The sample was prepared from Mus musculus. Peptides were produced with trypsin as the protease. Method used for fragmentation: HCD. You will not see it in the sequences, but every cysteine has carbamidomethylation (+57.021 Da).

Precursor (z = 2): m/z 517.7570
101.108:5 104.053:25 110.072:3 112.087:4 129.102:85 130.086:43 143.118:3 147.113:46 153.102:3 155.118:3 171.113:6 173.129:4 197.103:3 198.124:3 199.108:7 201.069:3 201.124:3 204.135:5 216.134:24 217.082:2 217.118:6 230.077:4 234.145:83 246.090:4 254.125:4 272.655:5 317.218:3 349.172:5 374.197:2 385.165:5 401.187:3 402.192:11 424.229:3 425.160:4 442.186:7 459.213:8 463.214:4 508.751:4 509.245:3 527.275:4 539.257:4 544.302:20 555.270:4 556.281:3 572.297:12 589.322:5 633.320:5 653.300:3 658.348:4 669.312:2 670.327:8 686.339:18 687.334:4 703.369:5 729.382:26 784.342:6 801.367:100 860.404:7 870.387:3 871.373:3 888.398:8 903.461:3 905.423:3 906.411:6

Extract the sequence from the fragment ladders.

With a charge of 2+, the precursor at m/z 517.7570 amounts to 1033.499 Da as a neutral molecule.

Beginning at water plus a proton (19.018), read the y ions from the C-terminus:
y1 147.113: +128.095 = K
y2 234.145: +87.032 = S
y3 349.172: +115.027 = D
y4 463.214: +114.042 = N
y6 633.320: +170.106 = possibly A + V, or G + L/I
y8 903.461: +270.141 = possibly N + R
How far from the last y ion to MH+? 131.05 = M

The b ions, taken from the N-terminus, build up from a proton (1.007):
b2 246.090: +245.083 = possibly M + N
b3 402.192: +156.102 = R
b4 459.213: +57.021 = G
b5 572.297: +113.084 = L/I
b6 686.339: +114.042 = N
b7 801.367: +115.028 = D
b8 888.398: +87.031 = S
Step from the final b ion to the whole peptide (MH+ - H2O): 128.10 = K

From b 246.090, y 903.461 and the neutral mass: 114.04 = N

Result: MNRGINDSK, 1033.497 Da (calculated). The ladders do not distinguish L from I.

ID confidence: firm
Fragment ions:
101.108	imm. K
104.053	imm. M
112.087	imm. R-NH3
129.102	y1-H2O
130.086	y1-NH3
143.118	int(GI-CO)
147.113	y1
171.113	int(GI)
216.134	y2-H2O
217.118	y2-NH3
230.077	int(ND)
234.145	y2
246.090	b2
349.172	y3
374.197	a3
385.165	b3-NH3
401.187	b7++
402.192	b3
442.186	b4-NH3
459.213	b4
463.214	y4
508.751	precursor-H2O++
509.245	precursor-NH3++
544.302	a5
555.270	b5-NH3
572.297	b5
633.320	y6
658.348	a6
669.312	b6-NH3
686.339	b6
784.342	b7-NH3
801.367	b7
860.404	a8
870.387	b8-H2O
871.373	b8-NH3
888.398	b8
903.461	y8